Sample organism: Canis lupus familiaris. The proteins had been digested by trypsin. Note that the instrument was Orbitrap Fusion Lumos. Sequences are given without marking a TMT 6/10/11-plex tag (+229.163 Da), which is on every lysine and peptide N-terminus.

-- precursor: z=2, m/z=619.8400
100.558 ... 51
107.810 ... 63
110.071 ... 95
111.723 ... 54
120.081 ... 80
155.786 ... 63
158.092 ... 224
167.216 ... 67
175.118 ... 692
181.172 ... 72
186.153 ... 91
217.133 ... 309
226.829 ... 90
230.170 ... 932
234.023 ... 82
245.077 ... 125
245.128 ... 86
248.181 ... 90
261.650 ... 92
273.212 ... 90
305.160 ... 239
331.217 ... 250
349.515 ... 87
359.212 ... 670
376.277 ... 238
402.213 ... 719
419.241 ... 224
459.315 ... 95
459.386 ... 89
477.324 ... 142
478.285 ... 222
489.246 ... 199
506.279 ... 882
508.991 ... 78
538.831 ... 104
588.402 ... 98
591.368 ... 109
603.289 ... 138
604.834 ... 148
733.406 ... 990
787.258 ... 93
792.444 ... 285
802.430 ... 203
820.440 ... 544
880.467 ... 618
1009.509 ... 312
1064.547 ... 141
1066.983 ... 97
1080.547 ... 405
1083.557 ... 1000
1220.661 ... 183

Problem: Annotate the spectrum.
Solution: y1 +R at 175.118, y3 +PF at 419.241, y7 at 880.467, b1 +E at 359.212, b2 +F at 506.279, b4 +IN at 733.406, b5 +S at 820.440, y1-NH3 at 158.092, y2-NH3 at 305.160, y3-NH3 at 402.213, y4-NH3 at 489.246, y4-NH3++ at 245.128, y5-NH3 at 603.289, b5-H2O at 802.430, a1 at 331.217, a2 at 478.285, a3 at 591.368, a5 at 792.444, imm F at 120.081, whole tag at 230.170

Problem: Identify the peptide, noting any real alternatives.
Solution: EFINSPFR - highly likely

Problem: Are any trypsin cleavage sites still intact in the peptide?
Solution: Zero missed sites.

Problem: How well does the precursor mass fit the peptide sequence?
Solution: Expected m/z 619.8402; deviation -0.3 ppm.